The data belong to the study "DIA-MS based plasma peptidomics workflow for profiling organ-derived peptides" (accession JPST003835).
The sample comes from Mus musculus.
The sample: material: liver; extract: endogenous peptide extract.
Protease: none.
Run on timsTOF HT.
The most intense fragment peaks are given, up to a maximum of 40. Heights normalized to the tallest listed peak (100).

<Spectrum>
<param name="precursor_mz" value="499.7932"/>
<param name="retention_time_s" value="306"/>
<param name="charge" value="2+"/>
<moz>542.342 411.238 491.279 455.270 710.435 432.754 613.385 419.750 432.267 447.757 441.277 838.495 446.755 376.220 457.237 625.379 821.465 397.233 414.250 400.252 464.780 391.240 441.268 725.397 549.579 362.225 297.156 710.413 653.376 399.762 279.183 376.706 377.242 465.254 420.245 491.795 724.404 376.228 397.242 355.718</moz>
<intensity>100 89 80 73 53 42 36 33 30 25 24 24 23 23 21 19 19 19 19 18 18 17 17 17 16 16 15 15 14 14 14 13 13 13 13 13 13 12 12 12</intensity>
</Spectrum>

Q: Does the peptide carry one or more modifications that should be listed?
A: No reportable modification.

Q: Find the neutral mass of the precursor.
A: Computed: 997.572 Da. Method: (m/z − 1.00728) × 2.

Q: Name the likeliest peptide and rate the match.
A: ISRGKPAQAA
ID confidence: 0.99

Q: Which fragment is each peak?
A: 297.156 = internal PAQ; 355.718 = b7++; 411.238 = b8-NH3++; 414.250 = b4; 419.750 = b8++; 446.755 = b9-NH3++; 455.270 = b9++; 457.237 = y5; 491.279 = prec-NH3++; 542.342 = b5; 710.435 = b7; 821.465 = b8-NH3; 838.495 = b8

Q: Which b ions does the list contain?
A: b4, b5, b7, b8 and b9.

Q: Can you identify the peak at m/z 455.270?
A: m/z 455.270 corresponds to b9++, i.e. the first 9 residues (ISRGKPAQA), charge 2+.

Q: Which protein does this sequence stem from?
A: 17-beta-hydroxysteroid dehydrogenase type 6 (Hsd17b6, Q9R092), residues 308 to 317.